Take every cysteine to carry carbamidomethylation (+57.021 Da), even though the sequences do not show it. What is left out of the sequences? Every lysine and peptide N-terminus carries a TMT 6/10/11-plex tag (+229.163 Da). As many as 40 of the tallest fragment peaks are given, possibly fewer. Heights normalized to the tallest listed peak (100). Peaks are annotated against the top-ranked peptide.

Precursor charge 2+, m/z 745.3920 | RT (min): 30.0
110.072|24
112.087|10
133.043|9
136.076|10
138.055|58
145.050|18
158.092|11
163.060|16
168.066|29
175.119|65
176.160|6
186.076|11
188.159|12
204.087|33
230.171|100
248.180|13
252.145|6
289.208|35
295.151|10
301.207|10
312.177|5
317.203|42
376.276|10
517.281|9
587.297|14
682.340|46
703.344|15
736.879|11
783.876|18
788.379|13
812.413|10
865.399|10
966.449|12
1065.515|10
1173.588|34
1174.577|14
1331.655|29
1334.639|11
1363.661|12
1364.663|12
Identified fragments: [(110.072, "imm. H"), (112.087, "imm. R-NH3"), (133.043, "imm. C(cam)"), (136.076, "imm. Y"), (158.092, "y1-NH3"), (175.119, "y1"), (230.171, "cleaved tag"), (289.208, "a1"), (295.151, "y2-NH3"), (312.177, "y2"), (317.203, "b1"), (587.297, "y9++"), (736.879, "precursor-NH3++"), (812.413, "y6"), (966.449, "b6"), (1065.515, "b7"), (1173.588, "y9")]
Sequence: SPTYCQVIHR [99%]
Chemical formula: C62[13C]4H105N18[15N]O18S
Monoisotopic mass: 1488.7710 Da
Explained intensity: 50%
Bonds covered: 6 of 9
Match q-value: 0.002
Protein: Methanethiol oxidase (SELENBP1, A0A669DXQ6)
Location: 78-87
Taxon: Oreochromis niloticus
Observed mass: 1488.769 Da
Stretches of unproven order: P2-Y4, C5-Q6

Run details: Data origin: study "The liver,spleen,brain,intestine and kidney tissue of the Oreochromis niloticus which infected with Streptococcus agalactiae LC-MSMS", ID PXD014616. The sample was sourced from Oreochromis niloticus niloticus. The sample: fraction: 5. Cleavage enzyme: trypsin. Mass spectrometer: Q Exactive. Fragmentation method: HCD.